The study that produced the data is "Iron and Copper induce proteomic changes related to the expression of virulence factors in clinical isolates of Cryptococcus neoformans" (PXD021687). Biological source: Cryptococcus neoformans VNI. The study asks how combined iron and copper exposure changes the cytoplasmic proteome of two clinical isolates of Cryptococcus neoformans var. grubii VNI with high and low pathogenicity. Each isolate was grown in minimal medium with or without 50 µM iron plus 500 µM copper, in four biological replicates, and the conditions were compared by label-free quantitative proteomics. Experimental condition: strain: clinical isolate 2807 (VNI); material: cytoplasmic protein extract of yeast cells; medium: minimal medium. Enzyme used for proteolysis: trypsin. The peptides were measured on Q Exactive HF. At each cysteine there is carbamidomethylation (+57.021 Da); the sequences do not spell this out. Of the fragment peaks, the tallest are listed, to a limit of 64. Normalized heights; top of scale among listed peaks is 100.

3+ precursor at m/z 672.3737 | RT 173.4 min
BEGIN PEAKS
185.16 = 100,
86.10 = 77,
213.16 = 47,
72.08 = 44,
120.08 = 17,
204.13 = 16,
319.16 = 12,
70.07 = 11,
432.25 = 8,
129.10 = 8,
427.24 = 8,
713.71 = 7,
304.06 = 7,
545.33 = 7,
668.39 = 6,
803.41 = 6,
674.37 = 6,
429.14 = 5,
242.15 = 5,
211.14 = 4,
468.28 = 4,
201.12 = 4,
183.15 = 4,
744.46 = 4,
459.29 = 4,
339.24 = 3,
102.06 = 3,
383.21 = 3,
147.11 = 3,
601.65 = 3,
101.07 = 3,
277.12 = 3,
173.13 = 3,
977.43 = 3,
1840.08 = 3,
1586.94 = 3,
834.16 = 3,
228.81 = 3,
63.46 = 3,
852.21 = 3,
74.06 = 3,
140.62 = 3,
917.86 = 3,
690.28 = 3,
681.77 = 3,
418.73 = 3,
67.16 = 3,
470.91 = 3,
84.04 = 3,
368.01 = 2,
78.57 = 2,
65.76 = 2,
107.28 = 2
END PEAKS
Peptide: LVPLKETVNAFEEILDGK - 90%
Modified residues: none | Formula: C92H151N21O29 | Calculated mass: 2014.0987 Da | Precursor mass error: +0.3 ppm | Backbone bonds with an ion: 8 of 17 | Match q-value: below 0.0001 | Neutral mass: 2014.099 Da | Order not fixed by the main ion series: L1-V2, P3-F11
Peak identities: imm P 70.07, imm V 72.08, y1++ 74.06, imm E-H2O 84.04, imm L/I 86.10, imm E 102.06, imm F 120.08, y1-H2O 129.10, y1 147.11, internal-TV-CO 173.13, internal-PL-CO 183.15, a2 185.16, internal-TV 201.12, y2 204.13, internal-PL 211.14, b2 213.16, internal-FE 277.12, y3 319.16, internal-PLK 339.24, y4 432.25, internal-PLKE 468.28, y5 545.33, y16+++ 601.65, internal-PLKETV 668.39, y6 674.37, y7 803.41